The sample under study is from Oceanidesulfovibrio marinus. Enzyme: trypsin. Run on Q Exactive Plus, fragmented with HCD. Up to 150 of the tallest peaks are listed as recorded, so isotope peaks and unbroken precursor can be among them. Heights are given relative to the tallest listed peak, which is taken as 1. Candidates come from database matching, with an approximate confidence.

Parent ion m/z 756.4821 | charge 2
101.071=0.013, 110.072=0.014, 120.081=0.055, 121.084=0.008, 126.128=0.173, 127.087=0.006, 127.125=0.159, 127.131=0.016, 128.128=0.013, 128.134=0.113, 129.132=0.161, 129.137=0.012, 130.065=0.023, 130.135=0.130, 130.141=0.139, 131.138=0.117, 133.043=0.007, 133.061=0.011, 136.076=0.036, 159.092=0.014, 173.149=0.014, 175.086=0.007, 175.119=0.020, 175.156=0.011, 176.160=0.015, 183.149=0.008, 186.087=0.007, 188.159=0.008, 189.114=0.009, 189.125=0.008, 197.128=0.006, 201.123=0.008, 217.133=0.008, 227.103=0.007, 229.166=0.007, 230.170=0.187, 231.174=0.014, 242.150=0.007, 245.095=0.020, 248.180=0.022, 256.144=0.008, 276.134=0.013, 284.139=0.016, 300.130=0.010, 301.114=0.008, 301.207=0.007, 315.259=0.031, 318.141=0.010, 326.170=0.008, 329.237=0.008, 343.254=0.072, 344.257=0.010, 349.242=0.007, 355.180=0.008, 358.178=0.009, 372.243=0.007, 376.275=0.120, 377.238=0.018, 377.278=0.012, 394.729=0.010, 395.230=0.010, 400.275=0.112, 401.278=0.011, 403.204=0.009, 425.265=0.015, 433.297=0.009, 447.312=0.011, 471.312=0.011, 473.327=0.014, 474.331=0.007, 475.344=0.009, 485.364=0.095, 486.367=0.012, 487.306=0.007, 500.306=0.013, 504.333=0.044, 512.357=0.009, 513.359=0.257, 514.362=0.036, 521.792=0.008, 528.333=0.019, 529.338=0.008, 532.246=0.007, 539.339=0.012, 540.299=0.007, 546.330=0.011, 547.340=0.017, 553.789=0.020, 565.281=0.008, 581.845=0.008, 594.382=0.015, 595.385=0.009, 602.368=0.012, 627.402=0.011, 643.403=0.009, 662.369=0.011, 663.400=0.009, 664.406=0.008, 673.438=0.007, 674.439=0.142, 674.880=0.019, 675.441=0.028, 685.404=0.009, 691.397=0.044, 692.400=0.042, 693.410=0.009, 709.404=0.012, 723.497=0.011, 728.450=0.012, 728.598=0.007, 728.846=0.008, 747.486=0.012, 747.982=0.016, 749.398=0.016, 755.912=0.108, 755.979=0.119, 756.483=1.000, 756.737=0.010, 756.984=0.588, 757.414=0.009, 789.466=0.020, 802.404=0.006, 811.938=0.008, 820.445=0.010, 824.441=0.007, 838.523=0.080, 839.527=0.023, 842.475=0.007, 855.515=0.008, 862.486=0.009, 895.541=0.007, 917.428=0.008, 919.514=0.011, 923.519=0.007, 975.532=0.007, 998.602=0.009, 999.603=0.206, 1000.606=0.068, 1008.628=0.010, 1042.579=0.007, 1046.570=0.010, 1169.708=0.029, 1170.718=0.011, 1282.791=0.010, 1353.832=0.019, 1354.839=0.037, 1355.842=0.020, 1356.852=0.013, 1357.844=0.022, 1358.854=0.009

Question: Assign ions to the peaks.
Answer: 376.275 = y1+, 504.333 = y2+, 674.439 = y4+, 789.466 = y5+, 999.603 = y7+, 500.306 = y7++, 1169.708 = y9+, 343.254 = b1+, 400.275 = b2+, 513.359 = b3+, 723.497 = b5+, 838.523 = b6+, 895.541 = b7+, 1008.628 = b8+, 487.306 = y2-NH3+, 315.259 = a1+, 485.364 = a3+, 756.483 = p++, 242.150 = internal IQ, 326.170 = internal PLD, 101.071 = imm(Q), 230.170 = whole tag, 126.128 = reporter ion, 127.125 = reporter ion, 127.131 = reporter ion, 128.128 = reporter ion, 128.134 = reporter ion, 129.132 = reporter ion, 129.137 = reporter ion, 130.135 = reporter ion, 130.141 = reporter ion, 131.138 = reporter ion, 231.174 = whole tag M+1, 344.257 = b1+ M+1, 377.278 = y1+ M+1, 401.278 = b2+ M+1, 486.367 = a3+ M+1, 514.362 = b3+ M+1, 675.441 = y4+ M+1, 756.984 = p++ M+1, 839.527 = b6+ M+1, 1000.606 = y7+ M+1, 1170.718 = y9+ M+1

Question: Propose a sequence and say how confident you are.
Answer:
1. (tmt)-LGIPLDGIQK(tmt) (0.99)

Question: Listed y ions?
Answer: y1, y2, y4, y5, y7 and y9.

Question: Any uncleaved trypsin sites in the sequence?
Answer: No site was missed.

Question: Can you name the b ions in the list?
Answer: b1, b2, b3, b5, b6, b7 and b8.

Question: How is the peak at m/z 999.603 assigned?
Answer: Peak at m/z 999.603, assigned y7+: the last 7 residues (PLDGIQK), charge 1+.